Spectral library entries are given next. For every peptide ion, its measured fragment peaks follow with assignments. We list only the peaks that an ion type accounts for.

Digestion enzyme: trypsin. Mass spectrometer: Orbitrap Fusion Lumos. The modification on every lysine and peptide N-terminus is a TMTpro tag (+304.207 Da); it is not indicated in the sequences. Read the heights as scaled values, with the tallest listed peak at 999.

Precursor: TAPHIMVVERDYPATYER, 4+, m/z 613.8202
110.071	146	immonium H
175.119	151	y1
207.124	39	internal-PH-CO
217.136	25	internal-IM-CO
231.116	24	internal-MV
235.119	46	internal-PH
245.131	43	internal-IM
356.209	563	b4++
406.261	95	b1
412.752	120	b5++
449.305	45	a2
459.288	60	b2-H2O
477.299	867	b2
518.619	36	b11+++
556.342	33	b3-H2O
568.273	42	y4
574.352	160	b3
585.779	83	y9++
699.836	80	y11++
711.412	99	b4
736.360	134	y6
749.369	269	y12++
777.424	27	b11++
814.889	999	y13++
871.432	612	y14++
899.423	190	y7
939.962	128	y15++
988.487	175	y16++
1024.005	57	y17++
1282.567	36	y10-NH3
1381.640	28	y11-NH3
Probability correct: 99%